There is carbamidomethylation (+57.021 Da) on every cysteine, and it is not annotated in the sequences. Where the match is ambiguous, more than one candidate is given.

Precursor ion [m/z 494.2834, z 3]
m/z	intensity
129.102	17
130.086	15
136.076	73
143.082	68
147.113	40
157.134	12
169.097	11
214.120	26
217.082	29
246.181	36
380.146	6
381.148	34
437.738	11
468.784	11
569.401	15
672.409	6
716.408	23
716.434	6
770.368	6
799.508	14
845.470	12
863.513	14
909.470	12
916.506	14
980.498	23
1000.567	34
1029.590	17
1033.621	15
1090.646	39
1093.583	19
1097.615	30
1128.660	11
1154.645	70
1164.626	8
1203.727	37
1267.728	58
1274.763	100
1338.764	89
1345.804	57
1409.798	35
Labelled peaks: y1-H2O at 129.102, y1-NH3 at 130.086, b2 at 143.082, y1 at 147.113, b3 at 214.120, y2 at 246.181, y5 at 569.401, y7-CH4SO at 799.508, y7 at 863.513, y8 at 1000.567, y9-CH4SO at 1033.621, y10-CH4SO at 1090.646, y9 at 1097.615, y10 at 1154.645, y11-CH4SO at 1203.727, y11 at 1267.728, y12-CH4SO at 1274.763, y12 at 1338.764, y13-CH4SO at 1345.804, y13 at 1409.798
Peptide matches: {"AAALGPHM[+15.9949]FPLLVK": "99%"}
Mods: oxidation on M8
Molecular formula: C70H113N17O16S
Monoisotopic mass: 1479.8272 Da
Precursor mass error: +0.8 ppm
Intensity explained: 70%
Bond coverage: 10 of 13
From protein: Ran GTPase-activating protein 1 isoform X1 (LOC113491648, A0A7E5V8A8)
Precursor neutral mass: 1479.828 Da
Order not fixed by the main ion series: M8-F9, P10-L12

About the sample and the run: Species in the dataset: Spodoptera frugiperda and Trichoplusia ni. Recorded for this sample: strain: High Five; material: cells; extract: tryptic peptides, high pH reversed-phase prefractionated; method: MaxQuant Andromeda peak list, HCD FTMS. The proteins had been digested by trypsin. Note that fragments of known charge are reported as if singly charged.